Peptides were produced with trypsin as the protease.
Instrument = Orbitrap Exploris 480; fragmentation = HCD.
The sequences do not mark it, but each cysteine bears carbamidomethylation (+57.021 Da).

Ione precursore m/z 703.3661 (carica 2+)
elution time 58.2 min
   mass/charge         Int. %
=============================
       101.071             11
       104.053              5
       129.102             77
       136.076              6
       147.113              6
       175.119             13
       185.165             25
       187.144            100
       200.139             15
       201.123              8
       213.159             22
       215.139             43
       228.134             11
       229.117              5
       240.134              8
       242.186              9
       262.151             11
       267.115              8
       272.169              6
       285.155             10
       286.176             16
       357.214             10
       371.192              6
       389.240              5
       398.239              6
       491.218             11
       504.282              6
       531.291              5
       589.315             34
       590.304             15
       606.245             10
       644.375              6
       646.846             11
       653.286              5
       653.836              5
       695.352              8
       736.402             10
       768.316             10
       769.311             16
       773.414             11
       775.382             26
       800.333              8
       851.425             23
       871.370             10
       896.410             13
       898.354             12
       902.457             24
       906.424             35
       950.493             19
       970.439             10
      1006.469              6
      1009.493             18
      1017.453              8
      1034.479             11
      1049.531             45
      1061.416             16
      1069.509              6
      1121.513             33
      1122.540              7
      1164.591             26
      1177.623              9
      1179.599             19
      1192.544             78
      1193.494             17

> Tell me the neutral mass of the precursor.
1404.718 Da, which is the difference m/z − 1.00728 multiplied by 2.

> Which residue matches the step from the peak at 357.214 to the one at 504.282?
The gap equals 147.068 and corresponds to phenylalanine (F), which has a residue mass of 147.068.

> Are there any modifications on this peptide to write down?
None.

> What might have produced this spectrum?
- VEKFEELINER: very likely

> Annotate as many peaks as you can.
* 1049.53 = y(8)
* 589.32 = y(9)²⁺
* 902.46 = y(7)
* 175.12 = y(1)
* 773.41 = y(6)
* 357.21 = b(3)
* 1177.62 = y(9)
* 201.12 = a(2)
* 504.28 = b(4)
* 644.38 = y(5)
* 229.12 = b(2)
* 653.84 = y(10)²⁺
* 531.29 = y(4)
Apparently also in the isolation window: TIASQMADAELEK [z=2] - y(1) 147.11, b(2) 215.14, b(3) 286.18, y(3) 389.24, y(7) 775.38, y(8) 906.42, y(9) 1034.48, y(10) 1121.51, y(11) 1192.54